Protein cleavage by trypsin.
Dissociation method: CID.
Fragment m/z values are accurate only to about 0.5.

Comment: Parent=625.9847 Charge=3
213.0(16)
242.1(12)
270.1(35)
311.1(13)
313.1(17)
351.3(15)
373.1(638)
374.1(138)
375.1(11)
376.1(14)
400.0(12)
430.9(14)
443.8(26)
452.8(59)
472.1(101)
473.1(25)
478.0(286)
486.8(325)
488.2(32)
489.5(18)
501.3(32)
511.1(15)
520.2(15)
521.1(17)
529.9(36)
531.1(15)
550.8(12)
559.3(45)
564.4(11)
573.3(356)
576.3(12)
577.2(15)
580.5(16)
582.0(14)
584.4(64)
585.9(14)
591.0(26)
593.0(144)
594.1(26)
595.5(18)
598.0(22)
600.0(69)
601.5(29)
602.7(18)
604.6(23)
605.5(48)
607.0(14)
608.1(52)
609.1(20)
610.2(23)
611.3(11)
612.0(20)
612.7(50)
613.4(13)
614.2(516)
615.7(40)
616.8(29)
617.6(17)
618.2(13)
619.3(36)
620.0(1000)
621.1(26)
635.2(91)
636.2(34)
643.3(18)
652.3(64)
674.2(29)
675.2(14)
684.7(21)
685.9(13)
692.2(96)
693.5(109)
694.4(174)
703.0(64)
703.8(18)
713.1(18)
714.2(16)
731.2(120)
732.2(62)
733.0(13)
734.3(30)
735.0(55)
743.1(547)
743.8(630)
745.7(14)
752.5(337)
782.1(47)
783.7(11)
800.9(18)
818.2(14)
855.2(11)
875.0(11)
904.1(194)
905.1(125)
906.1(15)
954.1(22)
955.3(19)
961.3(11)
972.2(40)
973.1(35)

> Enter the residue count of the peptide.
It contains 18 residues.

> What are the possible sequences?
(+229.16)-SGGGFGPDPGSGTTVPTR (confident)

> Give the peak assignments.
[(620.0, "parent-H2O³⁺"), (373.1, "y3"), (573.3, "y5 or b11²⁺"), (752.5, "b15²⁺"), (486.8, "y10²⁺"), (478.0, "y10-H2O²⁺ or y10-NH3²⁺"), (904.1, "b8"), (593.0, "y12²⁺ or b12-H2O²⁺"), (905.1, "b8 iso1"), (731.2, "y7"), (472.1, "y4"), (692.2, "b6"), (635.2, "b5"), (652.3, "b13²⁺"), (732.2, "y7 iso1"), (636.2, "b5 iso1"), (501.3, "b9²⁺"), (488.2, "b4"), (473.1, "y4 iso1")]

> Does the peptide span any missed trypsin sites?
No, none.